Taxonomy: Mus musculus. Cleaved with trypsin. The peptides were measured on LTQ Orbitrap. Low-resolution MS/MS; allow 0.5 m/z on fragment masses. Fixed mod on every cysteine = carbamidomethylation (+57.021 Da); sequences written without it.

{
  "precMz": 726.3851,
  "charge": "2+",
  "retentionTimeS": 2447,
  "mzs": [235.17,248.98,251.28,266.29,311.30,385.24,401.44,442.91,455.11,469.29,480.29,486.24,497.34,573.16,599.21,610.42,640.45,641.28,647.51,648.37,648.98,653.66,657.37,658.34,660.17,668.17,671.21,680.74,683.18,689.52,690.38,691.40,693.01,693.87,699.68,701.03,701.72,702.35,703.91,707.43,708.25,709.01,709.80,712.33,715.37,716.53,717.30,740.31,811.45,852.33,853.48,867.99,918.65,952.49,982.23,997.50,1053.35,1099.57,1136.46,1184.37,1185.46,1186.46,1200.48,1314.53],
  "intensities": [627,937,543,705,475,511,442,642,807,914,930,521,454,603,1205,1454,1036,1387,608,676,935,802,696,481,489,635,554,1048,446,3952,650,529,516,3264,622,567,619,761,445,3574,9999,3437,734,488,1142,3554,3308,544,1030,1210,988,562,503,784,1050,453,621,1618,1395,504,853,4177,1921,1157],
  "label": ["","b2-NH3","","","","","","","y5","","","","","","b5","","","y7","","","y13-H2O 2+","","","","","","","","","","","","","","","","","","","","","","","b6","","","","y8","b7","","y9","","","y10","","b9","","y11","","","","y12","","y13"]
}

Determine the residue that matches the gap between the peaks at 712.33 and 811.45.
Observed 99.12, residue mass 99.07, matched to valine (V).

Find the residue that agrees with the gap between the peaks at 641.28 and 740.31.
The observed gap, 99.03, agrees with the residue mass of valine (V), 99.07.

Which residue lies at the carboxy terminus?
It is lysine (K).

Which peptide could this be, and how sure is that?
* HQSFVLVGETGSGK[+6.0201]	near certain, 99%